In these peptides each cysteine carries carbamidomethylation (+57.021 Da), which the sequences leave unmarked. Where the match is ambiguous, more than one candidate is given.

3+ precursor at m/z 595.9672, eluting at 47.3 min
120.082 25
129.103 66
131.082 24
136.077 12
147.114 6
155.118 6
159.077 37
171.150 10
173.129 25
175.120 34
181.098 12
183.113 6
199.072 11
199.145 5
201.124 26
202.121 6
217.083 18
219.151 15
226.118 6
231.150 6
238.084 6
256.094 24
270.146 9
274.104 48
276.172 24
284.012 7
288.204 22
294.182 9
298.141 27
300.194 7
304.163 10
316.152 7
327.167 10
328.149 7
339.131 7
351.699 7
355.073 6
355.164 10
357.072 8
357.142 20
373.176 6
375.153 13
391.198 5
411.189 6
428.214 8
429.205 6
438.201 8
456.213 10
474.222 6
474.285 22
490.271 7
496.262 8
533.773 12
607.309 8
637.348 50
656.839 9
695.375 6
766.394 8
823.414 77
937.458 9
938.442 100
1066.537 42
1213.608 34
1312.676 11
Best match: TGDTVVFKDGQ[+0.9840]YWIR, probability 99%
Intensity explained: 75%
Precursor neutral mass: 1784.880 Da
Residues the ladder does not order: T1-G2
Peak labels: 120.082 is immonium F; 131.082 is a2+; 136.077 is immonium Y; 159.077 is b2+; 171.150 is internal-VV-CO; 173.129 is internal-TV-CO; 175.120 is y1+; 183.113 is internal-TV-H2O; 199.072 is internal-DT-H2O; 199.145 is internal-VV; 201.124 is internal-TV; 217.083 is internal-DT; 256.094 is b3-H2O+; 274.104 is b3+; 276.172 is internal-FK; 288.204 is y2+; 298.141 is internal-DTV-H2O; 300.194 is internal-TVV; 316.152 is internal-DTV; 357.142 is b4-H2O+; 373.176 is internal-GDTV; 375.153 is b4+; 391.198 is internal-FKD; 456.213 is b5-H2O+; 474.222 is b5+; 474.285 is y3+; 490.271 is internal-VFKD; 533.773 is y8++; 607.309 is y9++; 637.348 is y4+; 656.839 is y10++; 766.394 is y5+; 823.414 is y6+; 938.442 is y7+; 1066.537 is y8+; 1213.608 is y9+; 1312.676 is y10+

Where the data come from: The sample originates from Homo sapiens. Proteins were subjected to digestion with trypsin. Fragmentation technique: HCD.